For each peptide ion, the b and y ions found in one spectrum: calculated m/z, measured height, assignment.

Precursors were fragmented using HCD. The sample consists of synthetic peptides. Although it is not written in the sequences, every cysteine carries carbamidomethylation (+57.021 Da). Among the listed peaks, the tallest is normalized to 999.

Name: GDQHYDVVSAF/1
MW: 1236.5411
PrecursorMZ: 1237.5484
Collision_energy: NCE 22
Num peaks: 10
438.173 103 b4
601.237 237 b5
716.263 193 b6
800.383 28 y7
815.332 654 b7
914.400 999 b8
937.441 66 y8
1001.432 316 b9
1065.500 166 y9
1072.469 574 b10

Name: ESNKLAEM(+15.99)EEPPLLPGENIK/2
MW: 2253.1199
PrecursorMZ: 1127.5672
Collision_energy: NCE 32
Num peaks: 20
147.113 19 y1
260.197 10 y2
374.240 80 y3
459.220 61 b4
503.282 16 y4
560.304 32 y5
572.304 148 b5
643.341 94 b6
657.357 999 y6
770.441 196 y7
772.384 56 b7
919.419 14 b8
980.578 68 y9
1048.462 18 b9
1077.630 537 y10
1177.504 135 b10
1206.673 45 y11
1482.751 20 y13
1484.694 36 b13
1597.778 42 b14

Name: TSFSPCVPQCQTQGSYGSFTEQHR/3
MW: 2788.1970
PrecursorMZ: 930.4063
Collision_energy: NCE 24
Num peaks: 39
175.119 28 y1
189.087 77 b2
312.178 19 y2
336.155 59 b3
423.187 160 b4
440.236 29 y3
452.717 7 y7^2+
481.228 17 y8^2+
520.240 5 b5
562.760 16 y9^2+
569.279 13 y4
606.276 9 y10^2+
634.786 32 y11^2+
670.327 37 y5
680.271 21 b6
698.816 10 y12^2+
749.339 24 y13^2+
779.339 105 b7
813.369 12 y14^2+
817.395 17 y6
893.384 41 y15^2+
904.427 22 y7
957.413 15 y16^2+
961.449 61 y8
1004.451 6 b9
1005.940 999 y17^2+
1055.474 90 y18^2+
1124.512 22 y9
1135.489 57 y19^2+
1184.016 712 y20^2+
1211.544 11 y10
1227.532 179 y21^2+
1268.565 41 y11
1292.540 9 b11
1301.066 52 y22^2+
1344.582 10 y23^2+
1396.624 15 y12
1497.672 10 y13
1785.761 7 y15

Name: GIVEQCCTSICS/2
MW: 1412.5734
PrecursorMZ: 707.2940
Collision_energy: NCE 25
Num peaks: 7
171.113 129 b2
266.081 999 y2
270.181 119 b3
379.165 87 y3
399.224 66 b4
1035.423 160 b9
1148.507 185 b10

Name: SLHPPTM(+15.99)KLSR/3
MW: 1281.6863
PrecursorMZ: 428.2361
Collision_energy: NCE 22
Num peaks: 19
175.119 24 y1
201.123 52 b2
252.169 5 y4^2+
262.151 24 y2
325.686 16 y5^2+
338.182 246 b3
375.235 54 y3
390.689 7 b7^2+
424.737 48 y7^2+
435.235 7 b4
473.263 999 y8^2+
503.330 36 y4
541.792 233 y9^2+
554.795 6 b10^2+
598.334 5 y10^2+
633.336 6 b6
650.365 8 y5
780.371 11 b7
848.466 8 y7

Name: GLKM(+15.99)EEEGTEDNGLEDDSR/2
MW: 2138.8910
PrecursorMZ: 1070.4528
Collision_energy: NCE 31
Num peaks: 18
175.119 109 y1
262.151 999 y2
299.208 190 b3
377.178 376 y3
446.243 80 b4
492.205 281 y4
575.286 65 b5
621.247 250 y5
704.328 229 b6
791.353 605 y7
833.371 86 b7
905.396 421 y8
985.400 118 y17^2+
1020.423 274 y9
1149.465 97 y10
1250.513 67 y11
1307.535 280 y12
1436.577 88 y13

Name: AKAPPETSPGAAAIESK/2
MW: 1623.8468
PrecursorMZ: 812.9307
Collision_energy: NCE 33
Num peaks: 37
147.113 27 y1
200.139 63 b2
234.145 116 y2
271.176 47 b3
363.187 49 y3
368.229 9 b4
422.232 6 y9^2+
476.271 30 y4
504.261 5 b11^2+
539.780 10 b12^2+
547.309 23 y5
575.299 11 b13^2+
594.325 10 b6
618.346 21 y6
629.320 88 y13^2+
631.841 2 b14^2+
677.846 999 y14^2+
689.383 7 y7
695.372 8 b7
696.362 4 b15^2+
713.365 28 y15^2+
746.404 12 y8
777.412 6 y16^2+
782.404 18 b8
843.457 128 y9
930.489 47 y10
1007.516 6 b11
1031.537 47 y11
1078.553 7 b12
1149.590 18 b13
1160.579 25 y12
1257.632 124 y13
1262.674 8 b14
1354.685 83 y14
1391.717 7 b15
1425.722 18 y15
1478.749 2 b16

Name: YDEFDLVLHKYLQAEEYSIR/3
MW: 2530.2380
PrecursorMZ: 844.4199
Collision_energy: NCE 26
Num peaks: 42
175.119 100 y1
279.098 745 b2
288.203 24 y2
375.235 82 y3
408.140 559 b3
498.243 36 y8^2+
538.298 194 y4
554.785 37 y9^2+
555.209 102 b4
630.817 56 b10^2+
667.341 225 y5
670.235 206 b5
700.364 319 y11^2+
712.348 195 b11^2+
768.890 999 b12^2+
768.894 999 y12^2+
783.320 164 b6
796.384 374 y6
825.436 837 y13^2+
832.920 162 b13^2+
867.421 608 y7
868.438 377 b14^2+
874.970 597 y14^2+
882.388 155 b7
931.512 521 y15^2+
932.959 104 b15^2+
989.026 717 y16^2+
995.472 515 b8
995.479 515 y8
997.481 96 b16^2+
1062.560 545 y17^2+
1108.563 266 y9
1127.081 440 y18^2+
1132.531 97 b9
1184.595 293 y19^2+
1260.626 40 b10
1271.627 215 y10
1399.722 78 y11
1423.689 21 b11
1536.773 63 b12
1536.781 63 y12
1649.865 18 y13

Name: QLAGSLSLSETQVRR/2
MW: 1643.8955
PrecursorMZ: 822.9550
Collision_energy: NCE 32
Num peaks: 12
175.119 999 y1
242.150 710 b2
313.187 196 b3
659.395 254 y5
702.384 660 y13^2+
758.926 294 y14^2+
857.473 167 b9
875.469 123 y7
1075.585 281 y9
1332.723 167 y12
1403.760 315 y13
1470.791 194 b14

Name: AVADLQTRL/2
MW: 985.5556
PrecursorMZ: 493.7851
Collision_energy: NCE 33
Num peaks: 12
132.102 15 y1
171.113 345 b2
242.150 45 b3
288.203 23 y2
315.700 17 y5^2+
357.177 33 b4
389.251 94 y3
517.309 211 y4
630.393 353 y5
745.420 315 y6
816.457 999 y7
915.526 22 y8

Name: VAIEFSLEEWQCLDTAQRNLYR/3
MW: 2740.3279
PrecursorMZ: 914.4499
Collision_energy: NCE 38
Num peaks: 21
171.113 494 b2
175.119 739 y1
284.197 152 b3
338.182 90 y2
413.239 70 b4
451.266 138 y3
511.281 999 y8^2+
565.309 253 y4
568.794 107 y9^2+
625.336 74 y10^2+
705.351 211 y11^2+
769.381 178 y12^2+
862.420 541 y13^2+
926.942 637 y14^2+
991.463 599 y15^2+
1021.554 460 y8
1048.005 460 y16^2+
1091.521 832 y17^2+
1136.581 71 y9
1165.055 538 y18^2+
1229.576 331 y19^2+

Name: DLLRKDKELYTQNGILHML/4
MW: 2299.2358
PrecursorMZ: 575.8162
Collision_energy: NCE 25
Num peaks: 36
132.102 173 y1
229.118 85 b2
257.146 16 y4^2+
263.142 52 y2
313.688 45 y5^2+
342.199 30 y6^2+
342.202 30 b3
399.221 93 y7^2+
400.201 199 y3
425.575 18 b10^3+
435.264 20 b7^2+
459.258 101 b11^3+
463.250 84 y8^2+
501.944 347 b12^3+
513.285 999 y4
539.958 320 b13^3+
556.327 83 b9^2+
558.956 337 y14^3+
558.965 337 b14^3+
596.660 40 b15^3+
626.369 210 y5
637.859 219 b10^2+
680.041 98 b17^3+
683.391 398 y6
688.383 361 b11^2+
691.382 40 y17^3+
723.721 27 b18^3+
752.412 458 b12^2+
780.416 150 y13^2+
797.434 446 y7
809.433 109 b13^2+
837.930 457 y14^2+
837.944 457 b14^2+
894.486 22 b15^2+
925.492 56 y8
1019.558 31 b17^2+

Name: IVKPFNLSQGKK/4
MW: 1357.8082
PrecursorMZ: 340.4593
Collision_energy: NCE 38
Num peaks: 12
147.113 622 y1
183.111 128 y5^3+
213.160 58 b2
274.164 45 y5^2+
275.208 368 y2
332.229 826 y3
460.288 299 y4
509.788 36 y9^2+
547.320 999 y5
660.404 328 y6
774.447 377 y7
921.515 336 y8